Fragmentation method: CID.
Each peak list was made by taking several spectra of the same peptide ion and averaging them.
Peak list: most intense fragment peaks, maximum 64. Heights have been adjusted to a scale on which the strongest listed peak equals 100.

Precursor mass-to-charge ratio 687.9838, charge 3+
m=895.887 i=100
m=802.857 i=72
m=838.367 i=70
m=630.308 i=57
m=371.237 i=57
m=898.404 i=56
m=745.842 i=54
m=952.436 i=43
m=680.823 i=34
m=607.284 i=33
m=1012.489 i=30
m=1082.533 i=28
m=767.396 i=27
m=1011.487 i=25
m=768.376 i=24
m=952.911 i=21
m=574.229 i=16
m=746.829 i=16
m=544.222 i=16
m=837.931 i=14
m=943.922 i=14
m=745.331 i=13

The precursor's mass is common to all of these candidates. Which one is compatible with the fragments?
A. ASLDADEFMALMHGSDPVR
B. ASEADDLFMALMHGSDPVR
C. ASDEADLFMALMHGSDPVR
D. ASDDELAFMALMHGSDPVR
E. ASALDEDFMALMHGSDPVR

The peptide is ASLDADEFMALMHGSDPVR (A). The b and y ions that match come to 13 for A, 10 for B, 10 for C, 10 for D and 11 for E.

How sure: 99%
Annotation: y16++ = 895.887; y14++ = 802.857; y15++ = 838.367; y6+ = 630.308; y3+ = 371.237; y8+ = 898.404; y17++ = 952.436; y12++ = 680.823; y11++ = 607.284; y9+ iso1 = 1012.489; y10+ = 1082.533; y7+ = 767.396; y9+ = 1011.487; y17-NH3++ = 943.922; b14++ = 745.331